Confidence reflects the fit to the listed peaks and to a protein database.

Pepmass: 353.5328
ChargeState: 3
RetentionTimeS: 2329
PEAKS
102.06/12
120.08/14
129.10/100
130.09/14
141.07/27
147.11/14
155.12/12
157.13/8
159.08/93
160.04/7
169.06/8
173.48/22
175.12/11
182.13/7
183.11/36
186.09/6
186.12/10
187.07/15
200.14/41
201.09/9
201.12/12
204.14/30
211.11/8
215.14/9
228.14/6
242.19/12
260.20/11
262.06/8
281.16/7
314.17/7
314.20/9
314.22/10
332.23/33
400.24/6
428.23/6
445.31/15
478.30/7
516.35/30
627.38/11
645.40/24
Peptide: DANLEALKGK
Certainty: confident, 99%
Modifications: none; Calculated mass: 1057.5768 Da; Share of listed intensity explained: 71%; Bond coverage: 7 of 9; From protein: Ketol-acid reductoisomerase (NADP(+)) (ilvC, Q72CA6); Protein's organism: Nitratidesulfovibrio vulgaris
What each peak is:
| m/z | ion |
|---|---|
| 129.10 | y1-H2O |
| 159.08 | a2 |
| 200.14 | internal NL-CO |
| 332.23 | y3 |
| 204.14 | y2 |
| 516.35 | y5 |
| 645.40 | y6 |
| 445.31 | y4 |
| 187.07 | b2 |
| 130.09 | y1-NH3 |
| 147.11 | y1 |
| 102.06 | immonium E |
| 242.19 | internal LK |
| 627.38 | y6-H2O |
| 314.22 | y3-H2O |
| 186.12 | y2-H2O |
| 314.20 | y6-H2O++ |
| 201.09 | internal EA |
| 169.06 | b2-H2O |
| 314.17 | internal LEA |
| 228.14 | internal NL |
| 186.09 | internal AN |
| 428.23 | b8++ |

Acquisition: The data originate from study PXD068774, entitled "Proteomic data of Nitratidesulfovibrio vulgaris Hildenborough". Source species: Nitratidesulfovibrio vulgaris str. Hildenborough. Recorded for this sample: strain: Hildenborough DSM 644; material: whole cell pellet; treatment: no sulfamethoxazole; dose: 0 µM; medium: hydrogen, acetate, sulfate; time: day 31, late stationary phase; extract: tryptic digest of crude extract. Proteolysis: trypsin. Instrument: Orbitrap Fusion, HCD.